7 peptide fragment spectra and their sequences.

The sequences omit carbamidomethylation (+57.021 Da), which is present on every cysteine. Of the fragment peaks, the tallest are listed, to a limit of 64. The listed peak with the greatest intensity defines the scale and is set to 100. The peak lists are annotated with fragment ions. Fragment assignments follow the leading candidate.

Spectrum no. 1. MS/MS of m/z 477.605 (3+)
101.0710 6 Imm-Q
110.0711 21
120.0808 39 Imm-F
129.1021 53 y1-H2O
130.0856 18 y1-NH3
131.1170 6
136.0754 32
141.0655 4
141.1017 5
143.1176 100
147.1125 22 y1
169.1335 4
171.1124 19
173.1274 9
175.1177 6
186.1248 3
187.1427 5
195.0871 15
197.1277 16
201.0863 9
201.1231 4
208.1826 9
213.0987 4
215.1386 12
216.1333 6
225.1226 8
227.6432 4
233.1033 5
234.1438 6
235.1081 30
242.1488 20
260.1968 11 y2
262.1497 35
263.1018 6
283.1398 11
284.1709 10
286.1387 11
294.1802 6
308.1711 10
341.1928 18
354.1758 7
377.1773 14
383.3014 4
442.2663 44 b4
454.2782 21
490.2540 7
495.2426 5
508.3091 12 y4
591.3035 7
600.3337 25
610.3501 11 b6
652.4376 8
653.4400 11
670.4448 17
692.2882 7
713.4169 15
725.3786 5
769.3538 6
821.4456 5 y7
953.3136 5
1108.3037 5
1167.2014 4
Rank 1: KEALPANAQTFLK
Confidence: high
Other possibilities: nothing close
Cleavages seen: 5 of 12 | Measured neutral mass: 1429.793 Da

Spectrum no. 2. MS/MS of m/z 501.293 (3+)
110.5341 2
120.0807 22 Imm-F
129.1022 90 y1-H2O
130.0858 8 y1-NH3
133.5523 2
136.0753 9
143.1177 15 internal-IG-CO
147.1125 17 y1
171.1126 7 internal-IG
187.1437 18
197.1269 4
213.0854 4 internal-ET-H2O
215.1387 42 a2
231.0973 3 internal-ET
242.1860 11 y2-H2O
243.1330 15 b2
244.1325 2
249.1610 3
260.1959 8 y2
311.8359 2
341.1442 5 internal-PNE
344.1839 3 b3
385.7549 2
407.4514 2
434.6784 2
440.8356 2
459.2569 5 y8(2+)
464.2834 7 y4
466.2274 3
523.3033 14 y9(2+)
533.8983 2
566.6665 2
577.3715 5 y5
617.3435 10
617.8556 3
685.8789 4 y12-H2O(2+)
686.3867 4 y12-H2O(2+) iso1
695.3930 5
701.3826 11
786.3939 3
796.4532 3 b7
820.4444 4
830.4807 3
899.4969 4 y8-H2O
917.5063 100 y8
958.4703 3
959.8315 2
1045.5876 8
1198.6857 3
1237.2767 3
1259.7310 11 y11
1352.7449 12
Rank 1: IETLKPNEIGFLK
Confidence: very high
Other possibilities: nothing close
Cleavages seen: 9 of 12 | Organism: Flavobacterium johnsoniae | Measured neutral mass: 1500.857 Da

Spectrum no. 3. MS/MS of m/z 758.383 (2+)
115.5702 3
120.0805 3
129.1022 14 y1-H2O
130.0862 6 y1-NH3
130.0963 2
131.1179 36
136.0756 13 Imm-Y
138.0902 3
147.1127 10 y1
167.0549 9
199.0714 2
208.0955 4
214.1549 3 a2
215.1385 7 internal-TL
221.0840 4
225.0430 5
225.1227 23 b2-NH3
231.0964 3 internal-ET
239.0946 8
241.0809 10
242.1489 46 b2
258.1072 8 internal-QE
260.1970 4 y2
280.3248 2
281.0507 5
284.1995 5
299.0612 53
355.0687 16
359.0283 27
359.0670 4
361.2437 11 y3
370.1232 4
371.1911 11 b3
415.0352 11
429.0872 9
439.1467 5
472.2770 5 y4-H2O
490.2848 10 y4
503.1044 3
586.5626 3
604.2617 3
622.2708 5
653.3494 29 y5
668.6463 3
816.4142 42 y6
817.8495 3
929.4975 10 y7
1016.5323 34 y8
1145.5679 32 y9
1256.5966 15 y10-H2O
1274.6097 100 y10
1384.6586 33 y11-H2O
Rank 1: IQEESLYYETLK
Confidence: very high
Other possibilities: nothing close
Cleavages seen: 10 of 11 | Organism: Flavobacterium johnsoniae | Measured neutral mass: 1514.751 Da

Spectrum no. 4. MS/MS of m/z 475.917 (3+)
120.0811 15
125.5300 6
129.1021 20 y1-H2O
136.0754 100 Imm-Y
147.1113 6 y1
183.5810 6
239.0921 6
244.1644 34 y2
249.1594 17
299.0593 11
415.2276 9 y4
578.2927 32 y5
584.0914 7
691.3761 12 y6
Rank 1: VSAGGSIYIYGNPK
Confidence: high
Other possibilities: nothing close
Cleavages seen: 5 of 13 | Organism: Flavobacterium johnsoniae | Measured neutral mass: 1424.729 Da

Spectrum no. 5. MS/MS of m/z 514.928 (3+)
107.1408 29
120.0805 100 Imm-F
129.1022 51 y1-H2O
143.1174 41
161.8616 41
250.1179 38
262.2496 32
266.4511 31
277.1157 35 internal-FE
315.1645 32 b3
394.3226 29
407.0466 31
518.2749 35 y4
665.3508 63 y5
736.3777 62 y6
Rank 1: VTNYLSEAFEELK
Confidence: high
Other possibilities: nothing close
Cleavages seen: 4 of 12 | Organism: Flavobacterium johnsoniae | Measured neutral mass: 1541.762 Da

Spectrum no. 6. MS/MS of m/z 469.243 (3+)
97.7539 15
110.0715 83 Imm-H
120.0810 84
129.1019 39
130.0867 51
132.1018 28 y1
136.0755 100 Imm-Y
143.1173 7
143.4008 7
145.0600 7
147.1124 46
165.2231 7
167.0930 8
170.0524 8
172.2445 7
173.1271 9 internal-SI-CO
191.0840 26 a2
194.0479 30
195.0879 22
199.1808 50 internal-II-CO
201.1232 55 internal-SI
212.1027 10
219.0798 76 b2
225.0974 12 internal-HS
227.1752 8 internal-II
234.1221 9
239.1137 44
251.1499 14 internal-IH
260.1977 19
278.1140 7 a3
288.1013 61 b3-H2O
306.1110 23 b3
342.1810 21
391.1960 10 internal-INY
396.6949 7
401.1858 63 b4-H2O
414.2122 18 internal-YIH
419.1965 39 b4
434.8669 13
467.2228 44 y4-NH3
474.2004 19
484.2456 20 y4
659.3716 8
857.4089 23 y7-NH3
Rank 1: M[+15.9949]ASIINYIHSQL
Confidence: high
Other possibilities: nothing close
Cleavages seen: 5 of 11 | Organism: Flavobacterium johnsoniae | Measured neutral mass: 1404.707 Da

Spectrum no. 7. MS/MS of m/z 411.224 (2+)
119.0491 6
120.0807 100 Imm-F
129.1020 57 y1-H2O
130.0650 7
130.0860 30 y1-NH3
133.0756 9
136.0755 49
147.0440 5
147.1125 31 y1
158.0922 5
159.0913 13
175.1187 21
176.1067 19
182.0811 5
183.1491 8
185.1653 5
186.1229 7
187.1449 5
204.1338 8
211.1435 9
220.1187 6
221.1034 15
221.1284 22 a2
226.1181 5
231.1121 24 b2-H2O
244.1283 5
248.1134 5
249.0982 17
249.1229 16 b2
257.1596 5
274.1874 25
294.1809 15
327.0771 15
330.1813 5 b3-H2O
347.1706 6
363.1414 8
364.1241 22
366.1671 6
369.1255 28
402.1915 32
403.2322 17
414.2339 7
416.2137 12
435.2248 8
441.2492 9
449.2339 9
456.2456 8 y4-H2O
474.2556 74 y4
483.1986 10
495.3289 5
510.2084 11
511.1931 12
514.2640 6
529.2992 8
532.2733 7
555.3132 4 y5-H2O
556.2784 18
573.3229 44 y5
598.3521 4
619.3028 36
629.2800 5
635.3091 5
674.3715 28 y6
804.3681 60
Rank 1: FTVPTEK
Confidence: high
Other possibilities: nothing close
Cleavages seen: 4 of 6 | Organism: Flavobacterium johnsoniae | Measured neutral mass: 820.433 Da

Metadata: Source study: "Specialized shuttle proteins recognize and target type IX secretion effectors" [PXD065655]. Sample: Flavobacterium johnsoniae. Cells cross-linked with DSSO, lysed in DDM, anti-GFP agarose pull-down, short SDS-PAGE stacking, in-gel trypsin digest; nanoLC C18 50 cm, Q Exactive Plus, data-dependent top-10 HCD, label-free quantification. Proteolytic enzyme: trypsin. Data were collected on Q Exactive Plus. Where isotope peaks gave a fragment's charge, it was converted to its singly charged m/z.